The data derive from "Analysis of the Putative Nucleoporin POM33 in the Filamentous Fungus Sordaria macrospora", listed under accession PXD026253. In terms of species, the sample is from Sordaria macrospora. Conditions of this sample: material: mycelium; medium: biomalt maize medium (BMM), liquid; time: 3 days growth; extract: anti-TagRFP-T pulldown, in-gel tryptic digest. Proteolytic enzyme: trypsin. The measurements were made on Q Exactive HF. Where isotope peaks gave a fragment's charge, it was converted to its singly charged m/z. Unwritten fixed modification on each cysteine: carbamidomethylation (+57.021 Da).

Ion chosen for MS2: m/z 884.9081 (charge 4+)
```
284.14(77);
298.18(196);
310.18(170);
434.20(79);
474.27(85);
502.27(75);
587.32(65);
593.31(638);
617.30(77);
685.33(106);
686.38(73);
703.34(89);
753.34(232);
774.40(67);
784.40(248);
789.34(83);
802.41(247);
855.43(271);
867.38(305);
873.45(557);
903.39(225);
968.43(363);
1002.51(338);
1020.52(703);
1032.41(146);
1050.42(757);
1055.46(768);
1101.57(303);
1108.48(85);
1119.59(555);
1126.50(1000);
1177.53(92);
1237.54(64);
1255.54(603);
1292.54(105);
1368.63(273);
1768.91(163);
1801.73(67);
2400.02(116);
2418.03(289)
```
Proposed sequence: VGYNPATVAFVPISGFN[Deamidated]GDNM[Oxidation]LEASTNCPWYK
Assignment confidence: more likely than not
Alternatives: VGYNPATVAFVPISGFNGDN[Deamidated]M[Oxidation]LEASTNCPWYK [less likely]
Localization is not certain.
Protein: Elongation factor 1-alpha (TEF, Q09069)
Location: 180-211
Species: Sordaria macrospora
What each peak is (first sequence):
mz,ion
284.14,internal PW
298.18,internal PIS
310.18,y2+
434.20,b4+
502.27,internal PISGF
593.31,y4+
617.30,internal PISGFN[Deamidated]
685.33,b7-H2O+
703.34,b7+
753.34,y5+
784.40,b8-H2O+
802.41,b8+
855.43,b9-H2O+
867.38,y6+
873.45,b9+
968.43,y7+
1002.51,b10-H2O+
1020.52,b10+
1032.41,y17++
1055.46,y8+
1101.57,b11-H2O+
1108.48,y9-H2O+
1119.59,b11+
1126.50,y9+
1237.54,y10-H2O+
1255.54,y10+
1368.63,y11+
1801.73,y15+
2400.02,y21-H2O+
2418.03,y21+